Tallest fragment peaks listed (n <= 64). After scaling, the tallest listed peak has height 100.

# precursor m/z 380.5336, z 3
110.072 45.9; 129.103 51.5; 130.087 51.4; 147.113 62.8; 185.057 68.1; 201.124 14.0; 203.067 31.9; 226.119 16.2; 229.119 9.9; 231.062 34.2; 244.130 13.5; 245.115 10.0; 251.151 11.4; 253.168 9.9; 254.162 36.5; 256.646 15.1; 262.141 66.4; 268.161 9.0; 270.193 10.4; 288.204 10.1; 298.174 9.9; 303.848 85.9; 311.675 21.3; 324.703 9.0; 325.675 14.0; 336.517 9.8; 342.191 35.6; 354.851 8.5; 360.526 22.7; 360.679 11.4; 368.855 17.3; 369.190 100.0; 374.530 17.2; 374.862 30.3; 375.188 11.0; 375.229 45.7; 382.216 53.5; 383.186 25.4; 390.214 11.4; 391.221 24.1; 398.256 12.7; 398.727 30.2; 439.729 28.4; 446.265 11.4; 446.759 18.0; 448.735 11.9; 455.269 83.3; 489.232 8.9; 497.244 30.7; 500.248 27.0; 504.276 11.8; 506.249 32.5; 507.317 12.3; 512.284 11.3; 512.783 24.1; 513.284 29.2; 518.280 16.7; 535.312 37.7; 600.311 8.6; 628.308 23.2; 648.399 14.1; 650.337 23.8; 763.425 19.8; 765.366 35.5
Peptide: DDLRQHLDK 99%
Mods: none
Molecular formula: C47H78N16O17
Monoisotopic mass: 1138.5731 Da
Error: +5.2 ppm
Protein: Centrosomal protein of 72 kDa (CEP72, Q9P209)
Position in protein: 514-522
Precursor neutral mass: 1138.579 Da
Matched peaks:
110.072	imm(H)
129.103	y1-H2O
130.087	y1-NH3
147.113	y1
201.124	internal DL-CO
203.067	a2
229.119	internal DL
231.062	b2
244.130	y2-H2O
245.115	y2-NH3
251.151	internal HL
256.646	y4^2
262.141	y2
270.193	internal LR
303.848	y7^3
342.191	y8^3
374.530	precursor-H2O^3
374.862	precursor-NH3^3
375.229	y3
383.186	b6^2
390.214	y6-NH3^2
398.256	internal LRQ
398.727	y6^2
439.729	b7^2
446.265	y7-H2O^2
446.759	y7-NH3^2
455.269	y7^2
497.244	b8^2
500.248	b4
512.284	y4
512.783	y8^2
513.284	y8^2 13C
535.312	internal LRQH
600.311	a5
628.308	b5
765.366	b6

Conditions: The sample derives from Homo sapiens. The fragments were produced by HCD.